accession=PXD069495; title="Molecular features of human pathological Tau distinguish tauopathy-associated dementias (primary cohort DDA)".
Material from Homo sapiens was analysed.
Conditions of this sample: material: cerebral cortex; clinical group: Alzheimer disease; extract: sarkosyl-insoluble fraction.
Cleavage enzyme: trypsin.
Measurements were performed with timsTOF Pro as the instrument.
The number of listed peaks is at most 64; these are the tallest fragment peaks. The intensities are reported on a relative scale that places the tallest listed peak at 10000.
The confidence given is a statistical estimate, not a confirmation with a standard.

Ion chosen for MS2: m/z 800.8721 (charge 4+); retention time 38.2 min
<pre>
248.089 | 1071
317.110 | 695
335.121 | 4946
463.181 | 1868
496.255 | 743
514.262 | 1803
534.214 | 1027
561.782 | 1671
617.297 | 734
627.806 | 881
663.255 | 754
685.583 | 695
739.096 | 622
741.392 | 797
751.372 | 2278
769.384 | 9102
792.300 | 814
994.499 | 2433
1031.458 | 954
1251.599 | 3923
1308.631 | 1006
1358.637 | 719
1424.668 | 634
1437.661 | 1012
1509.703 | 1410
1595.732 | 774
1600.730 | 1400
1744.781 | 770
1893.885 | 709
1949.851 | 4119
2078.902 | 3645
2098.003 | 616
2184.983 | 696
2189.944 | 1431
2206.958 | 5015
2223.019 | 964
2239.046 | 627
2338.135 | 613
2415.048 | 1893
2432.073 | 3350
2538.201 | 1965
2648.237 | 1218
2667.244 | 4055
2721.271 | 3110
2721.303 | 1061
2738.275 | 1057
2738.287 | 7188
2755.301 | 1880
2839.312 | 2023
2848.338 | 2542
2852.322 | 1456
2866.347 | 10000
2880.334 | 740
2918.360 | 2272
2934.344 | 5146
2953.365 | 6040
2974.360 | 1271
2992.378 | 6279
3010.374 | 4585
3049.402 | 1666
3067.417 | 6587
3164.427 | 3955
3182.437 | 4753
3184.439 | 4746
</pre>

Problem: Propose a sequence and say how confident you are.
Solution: EDLRPSAPQQEGEASKEKEEVAEEAQSGGD, probability 0.99

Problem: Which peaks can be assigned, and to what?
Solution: 248.09 (y3) | 335.12 (y4) | 463.18 (y5) | 534.21 (y6) | 663.26 (y7) | 792.30 (y8) | 1949.85 (y19) | 2078.90 (y20) | 2206.96 (y21) | 2432.07 (y23) | 514.26 (b4) | 769.38 (b7) | 994.50 (b9) | 561.78 (b10(2+)) | 1251.60 (b11) | 1308.63 (b12) | 1437.66 (b13) | 1595.73 (b15) | 2239.05 (b20) | 2338.14 (b21) | 2538.20 (b23) | 2667.24 (b24) | 2738.28 (b25) | 2866.35 (b26) | 2953.37 (b27) | 3010.37 (b28) | 3067.42 (b29) | 317.11 (y4-18) | 2189.94 (y21-17) | 2415.05 (y23-17) | 496.26 (b4-18) | 751.37 (b7-18) | 617.30 (b11-18(2+)) | 2721.27 (b25-17) | 2848.34 (b26-18) | 1424.67 (b26-18(2+)) | 2992.38 (b28-18) | 3049.40 (b29-18) | 741.39 (a7) | 1600.73 (p(2+))

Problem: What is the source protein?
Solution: Gamma-synuclein (SNCG, O76070), residues 98 to 127.

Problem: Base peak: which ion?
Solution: That peak, m/z 2866.347, is b26: the first 26 residues (EDLRPSAPQQEGEASKEKEEVAEEAQ), charge 1+.

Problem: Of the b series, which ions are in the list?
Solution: b4, b7, b9, b10, b11, b12, b13, b15, b20, b21, b23, b24, b25, b26, b27, b28 and b29.

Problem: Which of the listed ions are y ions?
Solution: y3, y4, y5, y6, y7, y8, y19, y20, y21 and y23.